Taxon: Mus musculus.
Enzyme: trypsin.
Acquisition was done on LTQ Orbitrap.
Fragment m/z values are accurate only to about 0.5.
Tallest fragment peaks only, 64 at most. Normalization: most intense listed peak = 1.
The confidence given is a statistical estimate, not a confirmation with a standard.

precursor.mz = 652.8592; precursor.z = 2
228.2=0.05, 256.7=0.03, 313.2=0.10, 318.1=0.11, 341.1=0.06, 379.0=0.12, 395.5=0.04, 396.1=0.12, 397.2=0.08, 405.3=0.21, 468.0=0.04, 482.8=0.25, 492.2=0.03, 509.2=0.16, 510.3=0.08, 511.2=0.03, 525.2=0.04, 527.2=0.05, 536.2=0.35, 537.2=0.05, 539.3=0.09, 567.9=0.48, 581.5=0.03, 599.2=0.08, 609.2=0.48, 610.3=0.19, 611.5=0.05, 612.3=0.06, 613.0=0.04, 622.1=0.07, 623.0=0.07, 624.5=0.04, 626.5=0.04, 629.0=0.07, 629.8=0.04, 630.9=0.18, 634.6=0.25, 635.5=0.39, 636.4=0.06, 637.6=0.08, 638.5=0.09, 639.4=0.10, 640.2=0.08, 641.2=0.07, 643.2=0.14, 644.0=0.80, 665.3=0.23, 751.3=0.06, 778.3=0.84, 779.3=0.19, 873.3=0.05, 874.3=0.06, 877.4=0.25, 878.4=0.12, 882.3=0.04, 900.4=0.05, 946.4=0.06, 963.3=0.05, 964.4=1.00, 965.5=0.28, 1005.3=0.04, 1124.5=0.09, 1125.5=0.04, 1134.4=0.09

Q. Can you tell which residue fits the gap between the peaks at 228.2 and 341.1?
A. That is a gap of 112.9, so it matches leucine or isoleucine (L/I) (residue mass 113.1).

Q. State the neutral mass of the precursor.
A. Applying (m/z − 1.00728) × 2 yields 1303.704 Da.

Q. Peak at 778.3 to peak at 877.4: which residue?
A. The separation is 99.1, consistent with valine (V) at residue mass 99.1.

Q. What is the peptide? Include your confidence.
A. GLGISVLEMSHR(+6) (99%)

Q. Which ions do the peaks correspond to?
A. y2+ 318.1, y3+ 405.3, y4+ 536.2, y5+ 665.3, y6+ 778.3, y7+ 877.4, y8+ 964.4, y8++ 482.8, y9++ 539.3, y10+ 1134.4, y10++ 567.9, y11++ 624.5, b3+ 228.2, b4+ 341.1, b6+ 527.2, b9+ 900.4, b11+ 1124.5, y8-H2O+ 946.4, b6-H2O+ 509.2, b8-H2O+ 751.3, b9-H2O+ 882.3, a4+ 313.2, p-H2O++ 644.0, y4+ iso1 537.2, y6+ iso1 779.3, y7+ iso1 878.4, y8+ iso1 965.5, b11+ iso1 1125.5

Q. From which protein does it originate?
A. Phosphoserine aminotransferase (Psat1, Q99K85), residues 34 to 45.

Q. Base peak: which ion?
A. The ion y8+ accounts for m/z 964.4: the last 8 residues (SVLEMSHR), charge 1+.

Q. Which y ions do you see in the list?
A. y2, y3, y4, y5, y6, y7, y8, y9, y10 and y11.